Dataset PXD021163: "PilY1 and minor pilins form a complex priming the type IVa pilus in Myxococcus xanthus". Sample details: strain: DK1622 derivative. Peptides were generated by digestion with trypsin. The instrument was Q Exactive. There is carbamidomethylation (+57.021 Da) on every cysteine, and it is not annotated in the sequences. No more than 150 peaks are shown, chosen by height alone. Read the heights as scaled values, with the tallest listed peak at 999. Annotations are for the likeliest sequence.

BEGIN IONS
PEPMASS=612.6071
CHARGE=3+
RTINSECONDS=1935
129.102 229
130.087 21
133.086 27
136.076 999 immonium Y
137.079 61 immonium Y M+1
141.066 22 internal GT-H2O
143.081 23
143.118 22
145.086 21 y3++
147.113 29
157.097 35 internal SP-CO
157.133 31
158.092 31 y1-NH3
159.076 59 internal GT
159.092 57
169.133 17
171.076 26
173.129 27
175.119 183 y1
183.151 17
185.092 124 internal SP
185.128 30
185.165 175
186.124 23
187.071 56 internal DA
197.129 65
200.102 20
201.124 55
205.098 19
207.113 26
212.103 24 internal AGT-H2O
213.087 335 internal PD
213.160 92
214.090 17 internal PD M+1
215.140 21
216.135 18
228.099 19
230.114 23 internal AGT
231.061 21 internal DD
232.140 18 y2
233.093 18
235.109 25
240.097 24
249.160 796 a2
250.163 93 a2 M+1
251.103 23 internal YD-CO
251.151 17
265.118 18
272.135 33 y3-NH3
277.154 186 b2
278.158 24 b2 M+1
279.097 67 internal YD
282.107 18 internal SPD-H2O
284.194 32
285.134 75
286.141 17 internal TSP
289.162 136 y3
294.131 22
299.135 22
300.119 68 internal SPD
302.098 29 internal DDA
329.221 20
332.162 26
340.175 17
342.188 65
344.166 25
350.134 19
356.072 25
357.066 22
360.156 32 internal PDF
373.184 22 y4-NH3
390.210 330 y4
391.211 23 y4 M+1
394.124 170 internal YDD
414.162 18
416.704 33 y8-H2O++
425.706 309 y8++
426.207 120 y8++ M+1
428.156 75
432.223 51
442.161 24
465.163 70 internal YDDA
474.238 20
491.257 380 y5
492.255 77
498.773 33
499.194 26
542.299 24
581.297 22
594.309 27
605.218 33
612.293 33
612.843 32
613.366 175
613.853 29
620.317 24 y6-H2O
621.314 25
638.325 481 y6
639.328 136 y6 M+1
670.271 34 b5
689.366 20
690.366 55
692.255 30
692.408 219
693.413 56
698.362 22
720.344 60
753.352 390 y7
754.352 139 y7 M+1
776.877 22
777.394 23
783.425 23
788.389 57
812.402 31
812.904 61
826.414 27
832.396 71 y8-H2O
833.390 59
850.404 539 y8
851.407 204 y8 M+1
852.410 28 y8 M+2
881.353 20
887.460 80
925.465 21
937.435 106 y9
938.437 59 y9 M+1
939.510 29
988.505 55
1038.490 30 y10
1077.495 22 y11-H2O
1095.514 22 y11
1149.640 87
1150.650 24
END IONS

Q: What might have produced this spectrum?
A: YIYDDAGTSPDFTTGGR - 0.99

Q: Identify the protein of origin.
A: TonB-dependent receptor (MXAN_4746, Q1D365), residues 842 to 858.

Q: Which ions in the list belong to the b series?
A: b2 and b5.

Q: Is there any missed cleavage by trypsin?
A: Missed sites: 0.

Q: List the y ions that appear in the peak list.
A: y1, y2, y3, y4, y5, y6, y7, y8, y9, y10 and y11.